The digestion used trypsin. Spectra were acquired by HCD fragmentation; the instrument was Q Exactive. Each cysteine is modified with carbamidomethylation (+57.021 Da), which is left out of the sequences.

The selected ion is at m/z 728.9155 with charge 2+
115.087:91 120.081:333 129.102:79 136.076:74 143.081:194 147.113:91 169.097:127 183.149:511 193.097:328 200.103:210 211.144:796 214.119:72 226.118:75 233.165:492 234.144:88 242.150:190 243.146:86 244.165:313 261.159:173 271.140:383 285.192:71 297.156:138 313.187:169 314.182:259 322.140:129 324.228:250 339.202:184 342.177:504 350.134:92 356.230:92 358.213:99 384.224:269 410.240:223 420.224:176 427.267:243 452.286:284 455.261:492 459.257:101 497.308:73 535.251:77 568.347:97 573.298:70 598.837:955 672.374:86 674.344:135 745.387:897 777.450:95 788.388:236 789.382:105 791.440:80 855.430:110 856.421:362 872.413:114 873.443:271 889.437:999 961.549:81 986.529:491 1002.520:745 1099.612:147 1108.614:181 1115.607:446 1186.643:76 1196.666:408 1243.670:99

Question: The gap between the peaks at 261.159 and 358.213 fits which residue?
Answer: The step is 97.054; proline (P) has residue mass 97.053 and matches it.

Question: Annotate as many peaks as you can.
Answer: 147.113 -> y1+, 234.144 -> y2+, 420.224 -> y3+, 535.251 -> y4+, 745.387 -> y6+, 873.443 -> y7+, 986.529 -> y8+, 1099.612 -> y9+, 1196.666 -> y10+, 598.837 -> y10++, 672.374 -> y11++, 261.159 -> b2+, 358.213 -> b3+, 129.102 -> y1-H2O+, 855.430 -> y7-H2O+, 856.421 -> y7-NH3+, 243.146 -> b2-H2O+, 233.165 -> a2+, 324.228 -> int(PLI), 339.202 -> int(IQP), 452.286 -> int(PLIQ), 120.081 -> imm F

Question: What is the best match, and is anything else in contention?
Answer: LFPLIQPLDWSK [very high]
Probable co-eluting peptide: AAAGALITNTNSQPK, charge 2, m/z 728.89; its peaks: 143.081 -> b2+, 214.119 -> b3+, 244.165 -> y2+, 271.140 -> b4+, 342.177 -> b5+, 455.261 -> b6+, 459.257 -> y4+, 568.347 -> b7+, 573.298 -> y5+, 674.344 -> y6+, 788.388 -> y7+, 889.437 -> y8+, 1002.520 -> y9+, 1115.607 -> y10+, 1186.643 -> y11+, 1243.670 -> y12+